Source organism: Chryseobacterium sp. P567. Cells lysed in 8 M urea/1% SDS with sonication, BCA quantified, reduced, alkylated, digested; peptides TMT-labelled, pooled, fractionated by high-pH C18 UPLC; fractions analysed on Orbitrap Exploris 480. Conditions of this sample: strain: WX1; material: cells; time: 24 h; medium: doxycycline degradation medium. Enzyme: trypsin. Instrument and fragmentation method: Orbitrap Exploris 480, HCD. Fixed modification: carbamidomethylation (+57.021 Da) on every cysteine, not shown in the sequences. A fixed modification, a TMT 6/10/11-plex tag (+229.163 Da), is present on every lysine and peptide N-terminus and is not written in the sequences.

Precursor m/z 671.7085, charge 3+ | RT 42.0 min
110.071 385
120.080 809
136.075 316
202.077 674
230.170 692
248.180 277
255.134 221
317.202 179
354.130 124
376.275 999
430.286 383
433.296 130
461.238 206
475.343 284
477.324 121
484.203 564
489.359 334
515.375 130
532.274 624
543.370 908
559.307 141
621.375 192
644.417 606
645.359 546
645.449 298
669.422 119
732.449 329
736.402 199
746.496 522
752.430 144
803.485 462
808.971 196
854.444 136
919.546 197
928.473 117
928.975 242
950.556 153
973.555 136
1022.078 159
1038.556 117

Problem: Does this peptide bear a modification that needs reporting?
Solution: No, none.

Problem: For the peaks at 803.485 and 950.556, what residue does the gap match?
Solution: The step is 147.071; phenylalanine (F) has residue mass 147.068 and matches it.

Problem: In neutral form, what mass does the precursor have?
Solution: Result 2012.104 Da; calc: (m/z − 1.00728) × 3.

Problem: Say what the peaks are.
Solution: 376.275 y1 | 120.080 F immonium | 230.170 intact tag | 803.485 b5 | 732.449 b4 | 461.238 int(IFEA) | 736.402 y5 | 621.375 y4 | 950.556 b6 | 477.324 y2

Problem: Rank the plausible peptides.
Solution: IIFEAFQQADGSTK (prob. 99%)

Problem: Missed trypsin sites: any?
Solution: No missed sites.

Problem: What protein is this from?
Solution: histidine kinase (EG352_05675, A0AAD1DUP2, Chryseobacterium indologenes), residues 697 to 710.

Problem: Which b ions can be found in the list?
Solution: b4, b5 and b6.